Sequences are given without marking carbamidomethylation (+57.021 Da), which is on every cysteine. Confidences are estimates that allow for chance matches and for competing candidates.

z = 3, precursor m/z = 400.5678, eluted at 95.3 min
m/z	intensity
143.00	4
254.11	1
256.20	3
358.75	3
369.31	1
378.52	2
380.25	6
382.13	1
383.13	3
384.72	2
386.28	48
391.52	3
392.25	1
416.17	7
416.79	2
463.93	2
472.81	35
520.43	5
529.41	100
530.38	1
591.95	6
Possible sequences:
1. (+43.01)-VLIDYLRHK: probable, 85%
2. something else: outside chance, 15%
PTMs: carbamylation on the N-terminus
Elemental formula: C55H90N16O14
Precursor error: -0.6 ppm
Bonds covered: 4 of 8
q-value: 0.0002
Protein: 8-amino-7-oxononanoate synthase 1 (kbl, O31777)
Position in protein: 254-262
Measured neutral mass: 1198.682 Da
Peaks accounted for:
143.00	4	none
254.11	1	none
256.20	3	b2
358.75	3	y5^2
369.31	1	b3
378.52	2	none
380.25	6	none
382.13	1	none
383.13	3	none
384.72	2	none
386.28	48	none
391.52	3	none
392.25	1	none
416.17	7	y6^2
416.79	2	none
463.93	2	y7-H2O^2
472.81	35	y7^2
520.43	5	y8-H2O^2
529.41	100	y8^2
530.38	1	none
591.95	6	none

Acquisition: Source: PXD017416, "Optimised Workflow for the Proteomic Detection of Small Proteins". Taxonomy: Bacillus subtilis subsp. subtilis str. 168. Conditions of this sample: strain: 168 trp+; material: cells; extract: Lys-C digest; method: LTQ Orbitrap Elite, CID. Fragmentation | CID. The fragment scans are low resolution (about ±0.5 m/z).